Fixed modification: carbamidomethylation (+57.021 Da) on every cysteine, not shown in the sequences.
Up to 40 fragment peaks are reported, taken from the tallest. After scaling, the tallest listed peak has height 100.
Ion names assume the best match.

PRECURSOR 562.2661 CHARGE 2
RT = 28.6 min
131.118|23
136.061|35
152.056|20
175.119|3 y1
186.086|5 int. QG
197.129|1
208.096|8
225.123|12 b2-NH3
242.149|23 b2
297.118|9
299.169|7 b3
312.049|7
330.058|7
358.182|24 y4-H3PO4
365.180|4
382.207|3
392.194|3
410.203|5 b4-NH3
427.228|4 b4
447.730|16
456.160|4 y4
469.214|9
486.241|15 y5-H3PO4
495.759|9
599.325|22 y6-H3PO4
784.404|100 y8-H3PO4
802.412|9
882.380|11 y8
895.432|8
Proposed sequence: LQGQLQGGS(ph)R (very strong)
Chemical formula: C42H75N16O18P
Calculated monoisotopic mass: 1122.5183 Da
Error: -0.6 ppm
Bonds covered: 5 of 9
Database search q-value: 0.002
Species: Homo sapiens
Measured neutral mass: 1122.518 Da
Stretches of unproven order: L1-Q2, L5-Q6, G7-S9

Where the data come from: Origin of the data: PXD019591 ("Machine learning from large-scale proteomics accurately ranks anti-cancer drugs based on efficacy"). Sample organism: Homo sapiens. Enzymatic digestion was performed using trypsin. Tandem mass spectra were obtained on Q Exactive Plus.